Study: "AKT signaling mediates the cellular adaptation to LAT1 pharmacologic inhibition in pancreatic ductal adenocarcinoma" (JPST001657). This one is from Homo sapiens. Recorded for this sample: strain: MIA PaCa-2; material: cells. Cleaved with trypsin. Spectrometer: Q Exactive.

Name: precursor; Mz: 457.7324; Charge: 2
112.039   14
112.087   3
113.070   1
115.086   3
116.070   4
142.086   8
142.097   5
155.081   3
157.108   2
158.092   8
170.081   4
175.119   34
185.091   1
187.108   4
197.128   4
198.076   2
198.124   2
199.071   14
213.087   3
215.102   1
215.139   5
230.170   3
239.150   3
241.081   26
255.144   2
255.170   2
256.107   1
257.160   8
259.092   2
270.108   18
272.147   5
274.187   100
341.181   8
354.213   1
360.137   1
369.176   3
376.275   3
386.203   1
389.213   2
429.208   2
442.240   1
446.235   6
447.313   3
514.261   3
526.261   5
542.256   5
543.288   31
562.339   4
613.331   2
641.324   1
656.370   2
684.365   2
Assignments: y1 at 175.119, y2 at 274.187, y3 at 389.213, y4 at 446.235, y5 at 543.288, y5 2+ at 272.147, y6 at 656.370, b2 at 259.092, y1-H2O at 157.108, y1-NH3 at 158.092, y2-NH3 at 257.160, y4-NH3 at 429.208, b2-H2O at 241.081, internal PG at 155.081, internal DV-CO at 187.108, internal DV at 215.102, internal PGD at 270.108, internal PGDV at 369.176, imm R-NH3 at 112.087
Top hit: (+42.01)-SELPGDVR (99%)
Modifications: acetylation on the N-terminus | Theoretical neutral mass: 913.4505 Da | Precursor mass error: -0.3 ppm | Bond coverage: 6 of 7 | From protein: Surfeit locus protein 2 (SURF2, Q15527) | Precursor neutral mass: 913.450 Da